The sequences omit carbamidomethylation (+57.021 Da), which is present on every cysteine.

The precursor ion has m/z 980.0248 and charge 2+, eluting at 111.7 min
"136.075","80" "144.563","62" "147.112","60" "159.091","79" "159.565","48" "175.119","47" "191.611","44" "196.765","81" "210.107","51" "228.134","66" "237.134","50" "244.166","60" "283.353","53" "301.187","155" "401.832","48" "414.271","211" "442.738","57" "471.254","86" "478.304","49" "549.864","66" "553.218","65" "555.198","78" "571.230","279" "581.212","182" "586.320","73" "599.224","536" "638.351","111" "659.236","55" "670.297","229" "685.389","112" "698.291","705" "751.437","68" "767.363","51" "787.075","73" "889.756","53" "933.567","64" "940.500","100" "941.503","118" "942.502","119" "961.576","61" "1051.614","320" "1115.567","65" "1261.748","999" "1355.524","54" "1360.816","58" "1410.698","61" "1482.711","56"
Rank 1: DMNTHVPLPGIVVGDIGPK 99%
Mods: none
Chemical formula: C87H143N23O26S
Cleavages seen: 9 of 18
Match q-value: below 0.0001
From protein: Acyl-coenzyme A oxidase (acox1, A0A8C4HZJ5)
Protein positions: 217-235
What each peak is: 147.112 [y1], 237.134 [int. HV], 244.166 [y2], 301.187 [y3], 414.271 [y4], 478.304 [int. PLPGI], 571.230 [a5], 581.212 [b5-H2O], 586.320 [y6], 599.224 [b5], 670.297 [a6], 685.389 [y7], 698.291 [b6], 1051.614 [y11], 1261.748 [y13], 1360.816 [y14]

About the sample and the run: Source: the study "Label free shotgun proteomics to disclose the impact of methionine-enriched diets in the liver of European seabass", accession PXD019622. The sample material stems from Dicentrarchus labrax. Conditions of this sample: material: liver; time: 85 days of feeding. The peptides result from digestion with trypsin. Measured on Q Exactive.